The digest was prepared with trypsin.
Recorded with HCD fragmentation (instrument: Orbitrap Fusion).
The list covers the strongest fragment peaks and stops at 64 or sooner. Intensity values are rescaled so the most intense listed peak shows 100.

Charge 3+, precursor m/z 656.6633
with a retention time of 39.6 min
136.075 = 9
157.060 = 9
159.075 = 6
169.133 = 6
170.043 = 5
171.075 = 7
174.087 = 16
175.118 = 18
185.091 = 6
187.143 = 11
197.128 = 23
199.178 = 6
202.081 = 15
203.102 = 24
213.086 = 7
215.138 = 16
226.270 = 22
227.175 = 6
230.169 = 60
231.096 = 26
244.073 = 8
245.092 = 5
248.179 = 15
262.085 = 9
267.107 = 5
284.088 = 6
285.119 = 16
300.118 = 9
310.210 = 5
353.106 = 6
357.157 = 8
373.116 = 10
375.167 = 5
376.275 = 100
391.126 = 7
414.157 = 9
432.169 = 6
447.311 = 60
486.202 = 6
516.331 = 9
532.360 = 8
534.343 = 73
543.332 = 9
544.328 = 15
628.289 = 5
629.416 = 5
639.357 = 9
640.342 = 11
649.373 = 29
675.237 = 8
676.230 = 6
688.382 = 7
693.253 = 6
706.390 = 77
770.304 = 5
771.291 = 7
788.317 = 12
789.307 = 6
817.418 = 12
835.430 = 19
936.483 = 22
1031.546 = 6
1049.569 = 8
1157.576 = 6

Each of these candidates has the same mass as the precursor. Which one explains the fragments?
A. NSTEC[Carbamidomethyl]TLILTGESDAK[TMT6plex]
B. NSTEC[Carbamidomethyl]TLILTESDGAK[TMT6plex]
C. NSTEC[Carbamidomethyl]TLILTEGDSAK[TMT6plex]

Choice C, NSTEC[Carbamidomethyl]TLILTEGDSAK[TMT6plex].

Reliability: 99%
Annotation:
| m/z | ion |
|---|---|
| 376.275 | y1 |
| 447.311 | y2 |
| 534.343 | y3 |
| 649.373 | y4 |
| 706.390 | y5 |
| 835.430 | y6 |
| 936.483 | y7 |
| 1049.569 | y8 |
| 202.081 | b2 |
| 432.169 | b4 |
| 693.253 | b6 |
| 516.331 | y3-H2O |
| 688.382 | y5-H2O |
| 817.418 | y6-H2O |
| 1031.546 | y8-H2O |
| 285.119 | b3-H2O |
| 414.157 | b4-H2O |
| 675.237 | b6-H2O |
| 676.230 | b6-NH3 |
| 788.317 | b7-H2O |
| 789.307 | b7-NH3 |
| 174.087 | a2 |
| 159.075 | internal-SA |
| 187.143 | internal-TL-CO |
| 197.128 | internal-TL-H2O |
| 199.178 | internal-LI-CO |
| 203.102 | internal-TE-CO |
| 213.086 | internal-TE-H2O |
| 215.138 | internal-TL |
| 227.175 | internal-LI |
| 231.096 | internal-TE |
| 244.073 | internal-C[Carbamidomethyl]T-H2O |
| 262.085 | internal-C[Carbamidomethyl]T |
| 357.157 | internal-C[Carbamidomethyl]TL-H2O |
| 373.116 | internal-TEC[Carbamidomethyl]-H2O |
| 375.167 | internal-C[Carbamidomethyl]TL |
| 391.126 | internal-TEC[Carbamidomethyl] |
| 230.169 | whole tag |